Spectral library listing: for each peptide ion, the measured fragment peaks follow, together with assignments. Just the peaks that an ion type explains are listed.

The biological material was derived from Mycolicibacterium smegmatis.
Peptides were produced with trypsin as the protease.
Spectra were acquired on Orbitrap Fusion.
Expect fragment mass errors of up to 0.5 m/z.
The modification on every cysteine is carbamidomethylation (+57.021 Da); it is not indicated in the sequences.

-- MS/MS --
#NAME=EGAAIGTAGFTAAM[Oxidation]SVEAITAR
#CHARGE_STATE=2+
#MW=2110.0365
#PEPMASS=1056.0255
175.1 = 51 "y1"
187.1 = 34 "b2"
258.1 = 55 "b3"
311.2 = 74 "b4-H2O"
329.1 = 100 "b4"
347.2 = 80 "y3"
442.3 = 31 "b5 or y4-H2O"
460.3 = 30 "y4"
481.2 = 33 "b6-H2O"
531.4 = 49 "y5"
600.4 = 32 "b7"
1064.6 = 49 "y10"
1135.6 = 51 "y11"
1136.6 = 33 "y11 M+1"
1236.6 = 53 "y12"
ID confidence: firm

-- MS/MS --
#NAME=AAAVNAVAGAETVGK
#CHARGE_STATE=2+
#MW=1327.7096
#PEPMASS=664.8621
143.1 = 55 "b2"
186.1 = 17 "a3 or y2-H2O"
204.2 = 23 "y2"
214.1 = 100 "b3"
285.2 = 66 "y3-H2O or a4"
303.2 = 20 "y3"
313.1 = 13 "b4"
404.2 = 18 "y4"
410.2 = 30 "b5-NH3"
427.2 = 18 "b5"
481.2 = 19 "b6-NH3"
498.2 = 18 "b6"
533.4 = 10 "y5"
661.3 = 26 "y7"
662.3 = 13 "y7 M+1"
732.4 = 81 "y8"
733.4 = 11 "y8 M+1"
831.4 = 41 "y9"
832.5 = 15 "y9 M+1"
902.5 = 23 "y10"
903.4 = 12 "y10 M+1"
999.5 = 12 "y11-NH3"
1016.6 = 55 "y11"
1017.6 = 19 "y11 M+1"
1115.6 = 8 "y12"
ID confidence: firm